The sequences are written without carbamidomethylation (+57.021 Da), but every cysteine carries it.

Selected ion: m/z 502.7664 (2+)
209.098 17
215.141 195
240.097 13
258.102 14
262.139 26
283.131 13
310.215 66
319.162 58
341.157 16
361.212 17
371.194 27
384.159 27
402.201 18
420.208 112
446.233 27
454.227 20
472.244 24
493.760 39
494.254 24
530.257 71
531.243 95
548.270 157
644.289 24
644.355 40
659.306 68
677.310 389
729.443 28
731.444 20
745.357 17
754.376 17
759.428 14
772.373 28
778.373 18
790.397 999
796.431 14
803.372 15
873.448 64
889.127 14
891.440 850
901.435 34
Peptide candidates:
  ITLEQTGDK (0.99)
Mods: none | Monoisotopic mass: 1003.5186 Da | Share of listed intensity explained: 90% | Bond coverage: 7 of 8 | Taxon: Oncorhynchus mykiss | Observed mass: 1003.518 Da
Ions assigned: 215.141 is b2, 262.139 is y2, 310.215 is b3-H2O, 319.162 is y3, 371.194 is internal LEQ, 402.201 is y4-H2O, 420.208 is y4, 446.233 is y8^2, 472.244 is internal TLEQ, 493.760 is prec-H2O^2, 494.254 is prec-NH3^2, 530.257 is y5-H2O, 531.243 is y5-NH3, 548.270 is y5, 659.306 is y6-H2O, 677.310 is y6, 772.373 is y7-H2O, 790.397 is y7, 873.448 is y8-H2O, 891.440 is y8

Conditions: organism=Oncorhynchus mykiss. The sample: material: posterior intestinal mucosa; treatment: Yersinia ruckeri biotype 2 (A7959-11) bath exposure; time: 3 days post exposure; extract: FASP tryptic digest. Digestion: trypsin. Mass spectrometer used: TripleTOF 5600.